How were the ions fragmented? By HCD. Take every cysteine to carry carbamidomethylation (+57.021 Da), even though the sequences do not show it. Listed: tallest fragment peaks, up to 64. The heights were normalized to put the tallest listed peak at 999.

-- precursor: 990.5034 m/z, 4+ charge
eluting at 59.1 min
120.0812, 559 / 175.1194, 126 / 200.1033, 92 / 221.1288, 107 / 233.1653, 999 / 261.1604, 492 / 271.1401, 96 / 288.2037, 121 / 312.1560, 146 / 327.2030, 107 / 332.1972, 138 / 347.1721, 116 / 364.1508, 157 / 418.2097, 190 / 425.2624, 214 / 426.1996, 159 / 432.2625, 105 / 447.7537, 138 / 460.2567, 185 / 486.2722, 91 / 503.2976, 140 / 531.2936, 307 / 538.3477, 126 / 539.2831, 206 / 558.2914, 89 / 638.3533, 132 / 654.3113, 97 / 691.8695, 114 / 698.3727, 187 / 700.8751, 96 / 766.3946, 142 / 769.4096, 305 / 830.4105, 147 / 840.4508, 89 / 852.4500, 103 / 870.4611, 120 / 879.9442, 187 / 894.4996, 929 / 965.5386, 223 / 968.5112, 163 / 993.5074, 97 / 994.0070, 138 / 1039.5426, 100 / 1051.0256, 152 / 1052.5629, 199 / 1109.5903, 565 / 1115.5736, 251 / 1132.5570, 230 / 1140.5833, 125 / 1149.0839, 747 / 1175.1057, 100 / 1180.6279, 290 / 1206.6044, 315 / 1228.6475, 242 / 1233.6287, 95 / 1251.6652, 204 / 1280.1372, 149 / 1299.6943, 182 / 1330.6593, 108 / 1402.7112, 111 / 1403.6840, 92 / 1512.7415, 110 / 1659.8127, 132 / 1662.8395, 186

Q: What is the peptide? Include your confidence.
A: FIAGAAPTKEELATFDPVDNIVFNM[Oxidation]AAGSAPMQLHLR - near certain, 99%

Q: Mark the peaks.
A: 120.0812 -> imm(F); 175.1194 -> y_1; 200.1033 -> internal-AGA; 233.1653 -> a_2; 261.1604 -> b_2; 271.1401 -> internal-AGAA; 288.2037 -> y_2; 312.1560 -> internal-DPV; 327.2030 -> internal-PTK; 332.1972 -> b_3; 364.1508 -> internal-TFD; 425.2624 -> y_3; 426.1996 -> internal-PVDN; 432.2625 -> a_5; 447.7537 -> y_7++; 460.2567 -> b_5; 503.2976 -> a_6; 531.2936 -> b_6; 538.3477 -> y_4; 539.2831 -> internal-PVDNI; 558.2914 -> b_11++; 638.3533 -> internal-PVDNIV; 691.8695 -> b_14-H2O++; 698.3727 -> internal-PTKEEL; 700.8751 -> b_14++; 766.3946 -> y_21+++; 830.4105 -> y_15++; 879.9442 -> y_16++; 894.4996 -> y_7; 965.5386 -> y_8; 993.5074 -> y_18++; 994.0070 -> y_18++ M+1; 1051.0256 -> y_19++; 1052.5629 -> y_9; 1109.5903 -> y_10; 1115.5736 -> b_11; 1149.0839 -> y_21++; 1180.6279 -> y_11; 1206.6044 -> y_22++; 1233.6287 -> y_35+++; 1251.6652 -> y_12; 1280.1372 -> y_23++; 1299.6943 -> b_13; 1330.6593 -> y_24++; 1512.7415 -> y_14; 1659.8127 -> y_15; 1662.8395 -> b_16

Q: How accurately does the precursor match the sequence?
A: The calculated m/z comes out at 990.5012, for an error of +2.2 ppm.

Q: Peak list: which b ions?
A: b2, b3, b5, b6, b11, b13, b14 and b16.